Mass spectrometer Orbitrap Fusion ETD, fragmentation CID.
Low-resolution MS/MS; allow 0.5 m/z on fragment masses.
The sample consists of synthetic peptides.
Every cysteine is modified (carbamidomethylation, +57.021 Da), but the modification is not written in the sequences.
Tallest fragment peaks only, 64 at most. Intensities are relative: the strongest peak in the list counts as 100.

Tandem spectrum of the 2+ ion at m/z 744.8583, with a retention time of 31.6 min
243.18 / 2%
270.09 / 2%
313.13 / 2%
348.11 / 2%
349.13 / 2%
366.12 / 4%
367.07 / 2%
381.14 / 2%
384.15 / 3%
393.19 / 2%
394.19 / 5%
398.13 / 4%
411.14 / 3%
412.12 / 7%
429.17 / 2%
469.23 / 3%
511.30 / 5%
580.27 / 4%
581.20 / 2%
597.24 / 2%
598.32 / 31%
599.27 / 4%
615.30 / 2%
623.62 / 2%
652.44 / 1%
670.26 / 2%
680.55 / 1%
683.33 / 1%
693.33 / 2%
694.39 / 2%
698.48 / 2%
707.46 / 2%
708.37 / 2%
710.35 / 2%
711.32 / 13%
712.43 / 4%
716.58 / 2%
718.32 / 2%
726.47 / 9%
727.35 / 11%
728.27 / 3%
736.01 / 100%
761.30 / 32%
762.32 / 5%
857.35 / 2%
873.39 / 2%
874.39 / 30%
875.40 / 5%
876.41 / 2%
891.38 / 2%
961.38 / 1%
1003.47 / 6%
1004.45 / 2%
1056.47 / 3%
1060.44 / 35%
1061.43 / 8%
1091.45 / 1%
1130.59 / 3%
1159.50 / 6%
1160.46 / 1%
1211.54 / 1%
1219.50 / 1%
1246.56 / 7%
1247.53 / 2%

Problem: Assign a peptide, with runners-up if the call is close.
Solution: QNSVGEIYSLQGHG (very strong)

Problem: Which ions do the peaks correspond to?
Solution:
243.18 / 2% ?
270.09 / 2% y3
313.13 / 2% ?
348.11 / 2% ?
349.13 / 2% ?
366.12 / 4% ?
367.07 / 2% ?
381.14 / 2% ?
384.15 / 3% ?
393.19 / 2% ?
394.19 / 5% ?
398.13 / 4% y4
411.14 / 3% b4-H2O
412.12 / 7% b4-NH3
429.17 / 2% b4
469.23 / 3% b5-NH3
511.30 / 5% y5
580.27 / 4% ?
581.20 / 2% ?
597.24 / 2% b6-H2O
598.32 / 31% y6
599.27 / 4% y6 iso1
615.30 / 2% b6
623.62 / 2% ?
652.44 / 1% ?
670.26 / 2% ?
680.55 / 1% ?
683.33 / 1% ?
693.33 / 2% ?
694.39 / 2% ?
698.48 / 2% ?
707.46 / 2% ?
708.37 / 2% ?
710.35 / 2% b7-H2O
711.32 / 13% b7-NH3
712.43 / 4% b7-NH3 iso1
716.58 / 2% ?
718.32 / 2% ?
726.47 / 9% ?
727.35 / 11% ?
728.27 / 3% b7
736.01 / 100% p-H2O++
761.30 / 32% y7
762.32 / 5% y7 iso1
857.35 / 2% ?
873.39 / 2% ?
874.39 / 30% y8
875.40 / 5% y8 iso1
876.41 / 2% ?
891.38 / 2% b8
961.38 / 1% ?
1003.47 / 6% y9
1004.45 / 2% y9 iso1
1056.47 / 3% ?
1060.44 / 35% y10
1061.43 / 8% y10 iso1
1091.45 / 1% b10
1130.59 / 3% ?
1159.50 / 6% y11
1160.46 / 1% y11 iso1
1211.54 / 1% ?
1219.50 / 1% ?
1246.56 / 7% y12
1247.53 / 2% y12 iso1

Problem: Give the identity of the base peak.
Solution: The identity of the m/z 736.01 peak is p-H2O++: the whole peptide after loss of water.

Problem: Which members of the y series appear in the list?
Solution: y3, y4, y5, y6, y7, y8, y9, y10, y11 and y12.